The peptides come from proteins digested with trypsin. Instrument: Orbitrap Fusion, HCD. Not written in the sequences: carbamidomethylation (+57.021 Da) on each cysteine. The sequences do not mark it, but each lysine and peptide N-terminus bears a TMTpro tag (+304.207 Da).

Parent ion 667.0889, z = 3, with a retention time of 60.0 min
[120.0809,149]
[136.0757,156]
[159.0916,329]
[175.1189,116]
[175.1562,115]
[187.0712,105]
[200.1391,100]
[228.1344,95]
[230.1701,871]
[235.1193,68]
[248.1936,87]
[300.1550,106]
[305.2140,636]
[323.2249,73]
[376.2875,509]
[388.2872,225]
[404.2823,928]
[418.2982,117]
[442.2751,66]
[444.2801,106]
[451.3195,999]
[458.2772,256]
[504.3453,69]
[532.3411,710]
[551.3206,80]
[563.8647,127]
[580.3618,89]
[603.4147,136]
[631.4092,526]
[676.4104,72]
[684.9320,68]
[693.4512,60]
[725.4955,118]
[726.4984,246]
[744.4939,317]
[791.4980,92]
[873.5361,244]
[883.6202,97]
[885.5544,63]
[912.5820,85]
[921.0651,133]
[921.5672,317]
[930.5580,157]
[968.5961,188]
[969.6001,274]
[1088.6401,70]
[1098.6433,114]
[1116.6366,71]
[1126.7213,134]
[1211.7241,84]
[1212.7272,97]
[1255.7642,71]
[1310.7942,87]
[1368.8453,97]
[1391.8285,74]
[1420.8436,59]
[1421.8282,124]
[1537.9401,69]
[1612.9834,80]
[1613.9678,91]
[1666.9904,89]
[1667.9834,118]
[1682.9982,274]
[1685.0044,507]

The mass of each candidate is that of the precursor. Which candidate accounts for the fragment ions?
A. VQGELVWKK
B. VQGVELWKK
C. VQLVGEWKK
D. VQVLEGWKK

D = VQVLEGWKK. Looking at matched b and y ions, we get 6 for A, 6 for B, 8 for C and 14 for D.

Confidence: 99%
Assignments: 159.0916 (immonium W) | 187.0712 (EG internal) | 200.1391 (QV-CO internal) | 228.1344 (QV internal) | 300.1550 (LEG internal) | 305.2140 (tag ion) | 376.2875 (a1) | 404.2823 (b1) | 451.3195 (y1) | 504.3453 (a2) | 532.3411 (b2) | 563.8647 (y4^2) | 603.4147 (a3) | 631.4092 (b3) | 676.4104 (y6-NH3^2) | 684.9320 (y6^2) | 744.4939 (b4) | 873.5361 (b5) | 883.6202 (y2) | 930.5580 (b6) | 1088.6401 (a7) | 1116.6366 (b7) | 1126.7213 (y4) | 1255.7642 (y5) | 1368.8453 (y6)